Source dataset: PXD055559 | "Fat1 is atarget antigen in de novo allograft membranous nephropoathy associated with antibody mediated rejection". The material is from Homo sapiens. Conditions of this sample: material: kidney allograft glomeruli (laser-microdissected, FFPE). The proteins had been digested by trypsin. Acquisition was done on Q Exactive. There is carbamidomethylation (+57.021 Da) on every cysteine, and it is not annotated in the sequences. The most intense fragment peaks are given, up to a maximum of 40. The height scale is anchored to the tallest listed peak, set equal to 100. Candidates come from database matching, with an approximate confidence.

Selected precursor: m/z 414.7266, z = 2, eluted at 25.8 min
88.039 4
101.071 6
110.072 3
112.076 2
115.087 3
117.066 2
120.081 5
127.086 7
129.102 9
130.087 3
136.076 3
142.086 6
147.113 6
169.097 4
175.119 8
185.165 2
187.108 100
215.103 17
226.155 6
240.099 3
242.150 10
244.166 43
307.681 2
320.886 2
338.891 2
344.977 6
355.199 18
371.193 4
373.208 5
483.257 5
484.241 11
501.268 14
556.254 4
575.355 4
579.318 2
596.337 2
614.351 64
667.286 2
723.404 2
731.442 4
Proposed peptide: DVLQEPK
Reliability: secure, 99%
PTMs: none
Theoretical neutral mass: 827.4389 Da
Error: -0.3 ppm
Matched intensity: 81%
Cleavages seen: 5 of 6
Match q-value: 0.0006
Protein match: Neprilysin (MME, P08473)
Protein positions: 120-126
Taxon: Homo sapiens
Order taken from the database: D1-V2
Peak assignments: 187.108: a2, 614.351: y5, 244.166: y2, 355.199: y3-H2O, 215.103: b2, 501.268: y4, 484.241: y4-NH3, 242.150: int LQ, 129.102: y1-H2O, 147.113: y1, 101.071: immonium Q, 226.155: y2-H2O, 373.208: y3, 483.257: y4-H2O, 371.193: int LQE, 88.039: a1, 130.087: y1-NH3, 307.681: y5^2+, 596.337: y5-H2O